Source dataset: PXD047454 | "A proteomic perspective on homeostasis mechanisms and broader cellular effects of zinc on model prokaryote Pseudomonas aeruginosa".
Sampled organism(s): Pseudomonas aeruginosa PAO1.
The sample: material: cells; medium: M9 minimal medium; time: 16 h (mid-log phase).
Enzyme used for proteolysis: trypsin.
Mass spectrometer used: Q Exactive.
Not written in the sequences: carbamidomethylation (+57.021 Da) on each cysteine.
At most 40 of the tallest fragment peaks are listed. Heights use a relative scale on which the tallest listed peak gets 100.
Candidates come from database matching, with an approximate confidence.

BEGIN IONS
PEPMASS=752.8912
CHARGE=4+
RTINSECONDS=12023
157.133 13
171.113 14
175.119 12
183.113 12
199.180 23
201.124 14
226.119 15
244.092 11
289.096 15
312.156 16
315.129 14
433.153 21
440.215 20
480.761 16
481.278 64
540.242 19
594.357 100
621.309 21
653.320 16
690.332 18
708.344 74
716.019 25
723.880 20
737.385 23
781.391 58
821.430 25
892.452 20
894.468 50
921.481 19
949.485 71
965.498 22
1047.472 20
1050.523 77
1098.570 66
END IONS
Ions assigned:
GI internal	171.113
y1	175.119
VT-H2O internal	183.113
VT internal	201.124
PQ internal	226.119
NE internal	244.092
NEA internal	315.129
PQVD internal	440.215
b5	481.278
b6	594.357
y5	621.309
y6-H2O	690.332
y6	708.344
y7	821.430
y8	892.452
y9	949.485
y10	1050.523
Best match: NPGIVLPQVDLDNAVNEAVTGALSFNGQR, 0.90
Modifications: none
Theoretical neutral mass: 3007.5363 Da
Mass error: -0.2 ppm
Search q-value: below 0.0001
Precursor neutral mass: 3007.536 Da